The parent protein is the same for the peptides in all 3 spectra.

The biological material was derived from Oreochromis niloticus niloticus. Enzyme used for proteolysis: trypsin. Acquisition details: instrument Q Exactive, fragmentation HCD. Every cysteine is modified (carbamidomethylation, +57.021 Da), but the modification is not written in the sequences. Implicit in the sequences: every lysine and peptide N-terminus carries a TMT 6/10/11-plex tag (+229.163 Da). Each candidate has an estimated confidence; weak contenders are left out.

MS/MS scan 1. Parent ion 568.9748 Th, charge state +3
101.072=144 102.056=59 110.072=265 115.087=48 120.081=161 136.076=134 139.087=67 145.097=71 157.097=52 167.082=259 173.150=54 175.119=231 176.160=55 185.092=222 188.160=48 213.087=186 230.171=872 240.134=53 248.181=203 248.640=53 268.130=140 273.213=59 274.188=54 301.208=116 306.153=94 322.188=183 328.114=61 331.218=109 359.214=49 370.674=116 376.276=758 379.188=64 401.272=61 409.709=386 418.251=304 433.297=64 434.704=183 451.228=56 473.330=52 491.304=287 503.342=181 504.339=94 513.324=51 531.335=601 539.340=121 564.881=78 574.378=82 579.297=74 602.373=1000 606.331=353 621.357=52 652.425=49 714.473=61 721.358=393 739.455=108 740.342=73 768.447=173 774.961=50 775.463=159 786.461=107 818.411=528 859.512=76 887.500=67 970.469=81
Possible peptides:
  TSIAPSTPDDDK | 99%
Peaks accounted for:
| m/z | ion |
|---|---|
| 602.37 | b4 |
| 230.17 | intact tag |
| 376.28 | y1 |
| 531.34 | b3 |
| 818.41 | y5 |
| 721.36 | y4 |
| 409.71 | y5(2+) |
| 606.33 | y3 |
| 418.25 | b2 |
| 491.30 | y2 |
| 167.08 | int. PS-H2O |
| 185.09 | int. PS |
| 213.09 | int. PD |
| 503.34 | a3 |
| 768.45 | b6-H2O |
| 331.22 | b1 |
| 786.46 | b6 |
| 574.38 | a4 |
| 859.51 | a7 |
| 887.50 | b7 |
| 328.11 | int. PDD |
| 451.23 | y6-H2O(2+) |
| 157.10 | int. PS-CO |
| 513.32 | b3-H2O |

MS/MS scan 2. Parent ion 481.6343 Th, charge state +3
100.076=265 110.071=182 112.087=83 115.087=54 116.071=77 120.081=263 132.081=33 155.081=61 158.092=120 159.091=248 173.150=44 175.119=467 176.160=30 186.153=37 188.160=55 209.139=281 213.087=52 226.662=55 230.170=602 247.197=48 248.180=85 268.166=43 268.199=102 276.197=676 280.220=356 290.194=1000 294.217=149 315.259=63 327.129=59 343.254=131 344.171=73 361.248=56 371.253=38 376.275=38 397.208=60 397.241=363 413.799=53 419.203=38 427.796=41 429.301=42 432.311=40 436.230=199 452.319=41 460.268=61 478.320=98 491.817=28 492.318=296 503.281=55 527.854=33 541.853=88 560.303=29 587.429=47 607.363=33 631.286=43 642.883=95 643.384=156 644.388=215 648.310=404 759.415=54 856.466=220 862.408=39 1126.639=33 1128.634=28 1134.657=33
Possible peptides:
  KPGLEVWR | 99%
Peaks accounted for:
| m/z | ion |
|---|---|
| 230.17 | intact tag |
| 175.12 | y1 |
| 492.32 | b5(2+) |
| 159.09 | W immonium |
| 856.47 | y7 |
| 294.22 | b1(2+) |
| 158.09 | y1-NH3 |
| 541.85 | b6(2+) |
| 112.09 | R-NH3 immonium |
| 344.17 | y2-NH3 |
| 460.27 | y3 |
| 397.21 | int. PGLE |
| 759.42 | y6 |
| 587.43 | b1 |
| 268.17 | int. PGL |
| 427.80 | b4(2+) |
| 371.25 | b3(2+) |

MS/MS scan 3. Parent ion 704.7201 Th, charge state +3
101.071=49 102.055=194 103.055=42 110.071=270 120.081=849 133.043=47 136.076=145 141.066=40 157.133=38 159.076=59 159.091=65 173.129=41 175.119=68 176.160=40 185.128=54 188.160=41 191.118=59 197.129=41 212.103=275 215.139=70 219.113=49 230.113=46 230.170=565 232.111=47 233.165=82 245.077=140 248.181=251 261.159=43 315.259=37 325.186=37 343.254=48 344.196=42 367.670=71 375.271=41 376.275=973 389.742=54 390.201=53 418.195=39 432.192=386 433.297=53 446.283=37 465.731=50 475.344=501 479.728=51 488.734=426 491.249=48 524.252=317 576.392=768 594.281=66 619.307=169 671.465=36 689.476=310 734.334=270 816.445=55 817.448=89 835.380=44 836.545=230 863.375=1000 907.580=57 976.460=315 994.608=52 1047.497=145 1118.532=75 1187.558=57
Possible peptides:
  CTQDELAASAFLTVK | 99%
Peaks accounted for:
| m/z | ion |
|---|---|
| 863.38 | b5 |
| 376.28 | y1 |
| 120.08 | F immonium |
| 576.39 | y3 |
| 230.17 | intact tag |
| 475.34 | y2 |
| 976.46 | b6 |
| 689.48 | y4 |
| 212.10 | int. TQ-H2O |
| 734.33 | b4 |
| 836.55 | y5 |
| 102.06 | E immonium |
| 619.31 | b3 |
| 1047.50 | b7 |
| 245.08 | int. DE |
| 233.17 | int. FL-CO |
| 1118.53 | b8 |
| 215.14 | int. LT |
| 159.08 | int. AS |
| 191.12 | int. AF-CO |
| 1187.56 | b9-H2O |
| 907.58 | y6 |
| 185.13 | int. LA |
| 390.20 | b1 |
| 994.61 | y7 |
| 219.11 | int. AF |
| 101.07 | Q immonium |
| 491.25 | b2 |
| 133.04 | C(cam) immonium |
| 230.11 | int. TQ |
| 835.38 | a5 |
| 261.16 | int. FL |
| 197.13 | int. LT-H2O |
| 141.07 | int. AS-H2O |
| 157.13 | int. LA-CO |
| 671.47 | y4-H2O |

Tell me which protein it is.
Scinderin like b (scinlb, A0A669DXB4).

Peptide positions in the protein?
KPGLEVWR (56-63), TSIAPSTPDDDK (265-276), CTQDELAASAFLTVK (488-502).

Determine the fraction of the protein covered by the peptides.
covered=35; length=766 residues; coverage=5%